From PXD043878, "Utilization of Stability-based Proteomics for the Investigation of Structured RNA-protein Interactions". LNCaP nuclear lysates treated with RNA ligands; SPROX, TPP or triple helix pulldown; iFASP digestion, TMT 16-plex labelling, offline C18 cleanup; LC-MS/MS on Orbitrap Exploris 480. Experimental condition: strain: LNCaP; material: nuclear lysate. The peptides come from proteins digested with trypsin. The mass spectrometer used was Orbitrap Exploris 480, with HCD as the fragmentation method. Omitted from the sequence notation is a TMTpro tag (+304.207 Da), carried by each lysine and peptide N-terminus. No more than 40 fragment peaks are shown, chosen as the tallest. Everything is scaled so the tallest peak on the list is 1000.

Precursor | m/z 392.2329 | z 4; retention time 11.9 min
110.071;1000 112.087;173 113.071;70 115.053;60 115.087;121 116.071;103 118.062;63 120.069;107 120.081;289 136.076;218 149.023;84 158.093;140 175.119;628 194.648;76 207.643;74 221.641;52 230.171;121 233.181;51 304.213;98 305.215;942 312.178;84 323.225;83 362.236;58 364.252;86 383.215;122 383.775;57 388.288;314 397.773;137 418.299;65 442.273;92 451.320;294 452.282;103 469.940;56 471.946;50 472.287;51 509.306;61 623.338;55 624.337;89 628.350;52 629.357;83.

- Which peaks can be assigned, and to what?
  y1 +R = 175.12 | y2 +H = 312.18 | y3 +A = 383.22 | b1 +F = 452.28 | b2 +G = 509.31 | y1-NH3 = 158.09 | imm(H) = 110.07 | imm(R-NH3) = 112.09 | imm(F) = 120.08 | intact tag = 305.22

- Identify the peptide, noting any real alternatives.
  FGKGGQAHR (0.99)